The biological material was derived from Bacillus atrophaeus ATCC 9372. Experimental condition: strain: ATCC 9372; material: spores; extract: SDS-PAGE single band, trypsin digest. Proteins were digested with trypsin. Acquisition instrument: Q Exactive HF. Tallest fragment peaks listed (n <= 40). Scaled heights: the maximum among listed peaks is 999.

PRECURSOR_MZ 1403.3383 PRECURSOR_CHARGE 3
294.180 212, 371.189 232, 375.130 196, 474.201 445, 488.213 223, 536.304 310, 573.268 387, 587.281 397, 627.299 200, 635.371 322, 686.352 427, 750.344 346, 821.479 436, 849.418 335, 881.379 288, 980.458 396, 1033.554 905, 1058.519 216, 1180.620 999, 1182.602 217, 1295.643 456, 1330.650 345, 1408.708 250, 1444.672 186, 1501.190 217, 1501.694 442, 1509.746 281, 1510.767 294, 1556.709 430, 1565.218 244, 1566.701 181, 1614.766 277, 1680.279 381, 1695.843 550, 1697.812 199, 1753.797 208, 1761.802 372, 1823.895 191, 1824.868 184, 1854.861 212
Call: VVGDMALYMVQNNLSENDVYEKGETLDFPDSVVELFK - 99%
Modified residues: none
Formula: C187H287N43O63S2
Calculated mass: 4207.0017 Da
Mass error: -2.1 ppm
Matched intensity: 73%
Backbone bonds with an ion: 20 of 36
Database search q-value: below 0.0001
From protein: Pyruvate carboxylase (BATR1942_05205, A0ABM5LVT0)
Location: 882-918
Explained peaks:
294.180 212 [y2], 371.189 232 [b4], 375.130 196 [int GDMA], 474.201 445 [?], 488.213 223 [?], 536.304 310 [y4], 573.268 387 [b6], 587.281 397 [?], 627.299 200 [?], 635.371 322 [y5], 686.352 427 [b7], 750.344 346 [?], 821.479 436 [y7], 849.418 335 [b8], 881.379 288 [?], 980.458 396 [b9], 1033.554 905 [y9], 1058.519 216 [y18^2+], 1180.620 999 [y10], 1182.602 217 [?], 1295.643 456 [y11], 1330.650 345 [y23^2+], 1408.708 250 [y12], 1444.672 186 [?], 1501.190 217 [y26^2+], 1501.694 442 [y26^2+ M+1], 1509.746 281 [y13], 1510.767 294 [?], 1556.709 430 [y27-NH3^2+], 1565.218 244 [y27^2+], 1566.701 181 [?], 1614.766 277 [y28^2+], 1680.279 381 [y29^2+], 1695.843 550 [y15], 1697.812 199 [?], 1753.797 208 [?], 1761.802 372 [y30^2+], 1823.895 191 [y16], 1824.868 184 [?], 1854.861 212 [?]